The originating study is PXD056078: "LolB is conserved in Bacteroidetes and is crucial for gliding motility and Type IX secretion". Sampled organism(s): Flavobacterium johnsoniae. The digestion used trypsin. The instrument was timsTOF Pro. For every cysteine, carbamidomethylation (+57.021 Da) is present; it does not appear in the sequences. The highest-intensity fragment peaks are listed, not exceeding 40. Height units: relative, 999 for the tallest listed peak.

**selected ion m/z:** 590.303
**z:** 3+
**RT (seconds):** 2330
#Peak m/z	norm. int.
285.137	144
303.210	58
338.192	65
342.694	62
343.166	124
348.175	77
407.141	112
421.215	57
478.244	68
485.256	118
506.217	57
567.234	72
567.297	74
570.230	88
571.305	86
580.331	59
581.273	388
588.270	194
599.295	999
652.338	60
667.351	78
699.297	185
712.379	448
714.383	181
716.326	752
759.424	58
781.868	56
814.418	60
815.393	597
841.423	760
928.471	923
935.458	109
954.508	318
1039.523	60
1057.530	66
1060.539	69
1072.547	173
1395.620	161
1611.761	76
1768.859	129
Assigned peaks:
588.270 → y4
716.326 → y5
815.393 → y6
928.471 → y7
1057.530 → y8
285.137 → b2
485.256 → b4
599.295 → b5
712.379 → b6
841.423 → b7
421.215 → b7^2
954.508 → b8
699.297 → y5-17
1039.523 → y8-18
348.175 → b6-17^2
Best candidate: FHVTNIELVQDYYK, 99%
Bond coverage: 8 of 13
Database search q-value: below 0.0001
Protein match: KDO2-lipid IV(A) lauroyltransferase (SAMN05444388_11431, A0A1M5UKN0)
Location: 95-108
Taxon: Flavobacterium johnsoniae
Observed mass: 1767.887 Da
Residues the ladder does not order: F1-H2, V3-T4, D11-K14